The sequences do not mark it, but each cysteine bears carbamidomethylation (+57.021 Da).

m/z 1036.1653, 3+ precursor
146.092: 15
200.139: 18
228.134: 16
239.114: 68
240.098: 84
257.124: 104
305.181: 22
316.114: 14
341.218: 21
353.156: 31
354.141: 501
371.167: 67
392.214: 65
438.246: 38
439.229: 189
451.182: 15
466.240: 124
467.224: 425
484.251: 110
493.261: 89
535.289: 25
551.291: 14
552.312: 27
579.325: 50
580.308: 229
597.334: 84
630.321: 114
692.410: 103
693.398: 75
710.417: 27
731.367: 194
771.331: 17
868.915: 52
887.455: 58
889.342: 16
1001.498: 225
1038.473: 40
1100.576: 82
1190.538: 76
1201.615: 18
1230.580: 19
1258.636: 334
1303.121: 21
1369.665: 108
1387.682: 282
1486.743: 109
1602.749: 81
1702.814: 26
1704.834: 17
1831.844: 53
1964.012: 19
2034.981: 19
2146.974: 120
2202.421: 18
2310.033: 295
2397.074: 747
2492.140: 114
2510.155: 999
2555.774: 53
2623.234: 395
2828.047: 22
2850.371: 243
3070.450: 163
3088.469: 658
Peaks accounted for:
int(NL-CO): 200.14
int(NL): 228.13
b2-H2O: 239.11
b2-NH3: 240.10
b2: 257.12
y3: 305.18
int(AED): 316.11
int(NLI): 341.22
b3-H2O: 353.16
b3-NH3: 354.14
b3: 371.17
y4: 392.21
int(VTHT): 439.23
int(SYAE): 451.18
b4-H2O: 466.24
b4-NH3: 467.22
b4: 484.25
y5: 493.26
b5-H2O: 579.33
b5-NH3: 580.31
b5: 597.33
y6: 630.32
b6-H2O: 692.41
b6-NH3: 693.40
b6: 710.42
y7: 731.37
y9: 887.46
y10: 1001.50
y20++: 1038.47
y11: 1100.58
y12: 1201.62
y13: 1258.64
y25-H2O++: 1303.12
y14-H2O: 1369.67
y14: 1387.68
y15: 1486.74
y17: 1702.81
y21: 2146.97
y22: 2310.03
y23: 2397.07
y24-H2O: 2492.14
y24: 2510.16
y25: 2623.23
y27: 2850.37
Peptide call: QQNLILSYAEDETDVEGTVNGVTHTSTGK
Certainty: 0.99
PTMs: none; Calculated monoisotopic mass: 3105.4738 Da; Explained intensity: 83%; Bond coverage: 21 of 28; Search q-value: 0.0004; Species: Mus musculus; Order taken from the database: E10-E12, T13-D14, G21-V22, T27-K29

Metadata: Taxonomy: Mus musculus. Conditions of this sample: material: RNA pull-down eluate from differentiated neuronal cell lysate; extract: desthiobiotinylated RNA affinity purification. For digestion, trypsin was used. Measured on Q Exactive HF. Fragment m/z values are singly charged equivalents where a charge could be assigned, and as recorded otherwise.